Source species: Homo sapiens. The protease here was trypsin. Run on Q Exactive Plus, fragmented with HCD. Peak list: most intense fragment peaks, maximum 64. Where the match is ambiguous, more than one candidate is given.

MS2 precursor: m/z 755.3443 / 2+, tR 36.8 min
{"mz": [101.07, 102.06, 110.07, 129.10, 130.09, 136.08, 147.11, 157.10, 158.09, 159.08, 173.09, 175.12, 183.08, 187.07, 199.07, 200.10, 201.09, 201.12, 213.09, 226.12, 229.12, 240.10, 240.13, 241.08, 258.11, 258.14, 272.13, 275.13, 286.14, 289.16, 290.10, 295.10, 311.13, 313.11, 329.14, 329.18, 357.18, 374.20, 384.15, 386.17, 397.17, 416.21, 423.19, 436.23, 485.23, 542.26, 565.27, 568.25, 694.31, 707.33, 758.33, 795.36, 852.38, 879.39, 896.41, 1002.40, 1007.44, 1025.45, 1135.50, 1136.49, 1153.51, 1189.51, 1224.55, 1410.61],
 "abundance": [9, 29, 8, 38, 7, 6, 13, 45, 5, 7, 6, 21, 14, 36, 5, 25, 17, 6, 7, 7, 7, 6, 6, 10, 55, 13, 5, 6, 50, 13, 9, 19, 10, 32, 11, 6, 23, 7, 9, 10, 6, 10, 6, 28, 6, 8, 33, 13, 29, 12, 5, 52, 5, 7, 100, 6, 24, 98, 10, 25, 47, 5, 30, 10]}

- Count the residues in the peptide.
  Its length is 13 residues.

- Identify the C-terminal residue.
  Arginine [R].

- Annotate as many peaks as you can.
  y1 +R 175.12; y2 +N 289.16; y3 +F 436.23; y4 +E 565.27; y5 +E 694.31; y6 +T 795.36; y7 +T 896.41; y8 +E 1025.45; y9 +Q 1153.51; y10 +A 1224.55; y12 +GE 1410.61; b2 +VG 157.10; b3 +E 286.14; b4 +A 357.18; b5 +Q 485.23; y1-NH3 158.09; y2-NH3 272.13; y8-H2O 1007.44; y9-H2O 1135.50; y9-NH3 1136.49; y9-H2O^2+ 568.25; a2 129.10; a3 258.14; a4 329.18; int(GE-CO) 159.08; int(EA-CO) 173.09; int(EA-H2O) 183.08; int(GE) 187.07; int(AQ) 200.10; int(EA) 201.09; int(QE-H2O) 240.10; int(QE) 258.11; int(EAQ-H2O) 311.13; int(EAQ) 329.14; int(GEAQ) 386.17; imm Q 101.07; imm E 102.06

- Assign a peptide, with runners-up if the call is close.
  VGEAQETTEEFNR
Chance of being right: 0.99

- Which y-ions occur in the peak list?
  y1, y2, y3, y4, y5, y6, y7, y8, y9, y10 and y12.

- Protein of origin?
  Cyclin-D1-binding protein 1 (CCNDBP1, O95273), residues 37 to 49.

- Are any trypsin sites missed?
  Zero.

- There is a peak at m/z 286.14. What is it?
  Peak m/z 286.14 -> b3: the first 3 residues (VGE), charge 1+.